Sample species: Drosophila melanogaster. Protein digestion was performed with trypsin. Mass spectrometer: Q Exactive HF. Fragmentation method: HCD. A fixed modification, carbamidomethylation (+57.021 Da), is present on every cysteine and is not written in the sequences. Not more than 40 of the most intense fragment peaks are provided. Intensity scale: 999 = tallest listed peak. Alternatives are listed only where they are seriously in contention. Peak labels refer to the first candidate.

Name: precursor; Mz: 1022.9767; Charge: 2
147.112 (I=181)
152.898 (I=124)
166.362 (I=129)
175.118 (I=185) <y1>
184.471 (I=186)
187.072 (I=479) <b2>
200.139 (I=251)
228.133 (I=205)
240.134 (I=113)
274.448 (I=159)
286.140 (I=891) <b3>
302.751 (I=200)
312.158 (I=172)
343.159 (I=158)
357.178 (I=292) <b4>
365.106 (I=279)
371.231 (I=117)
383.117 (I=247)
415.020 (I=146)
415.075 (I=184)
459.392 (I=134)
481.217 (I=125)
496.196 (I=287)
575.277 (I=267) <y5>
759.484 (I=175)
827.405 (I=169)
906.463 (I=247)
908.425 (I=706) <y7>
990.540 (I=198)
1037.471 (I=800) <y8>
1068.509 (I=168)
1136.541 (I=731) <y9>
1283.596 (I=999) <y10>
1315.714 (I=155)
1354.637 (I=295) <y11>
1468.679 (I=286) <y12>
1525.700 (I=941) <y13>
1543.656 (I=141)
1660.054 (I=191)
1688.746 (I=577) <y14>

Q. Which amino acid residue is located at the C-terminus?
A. The residue is arginine (R).

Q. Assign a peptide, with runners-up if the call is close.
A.
#1 GEVAYGNAFVEWFAEEAR	99%

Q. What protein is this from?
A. Succinate-semialdehyde dehydrogenase (Ssadh, Q9VBP6), residues 128 to 145.

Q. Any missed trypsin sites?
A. No.

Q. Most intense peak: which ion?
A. Identity of m/z 1283.596: y10 - the last 10 residues (FVEWFAEEAR), charge 1+.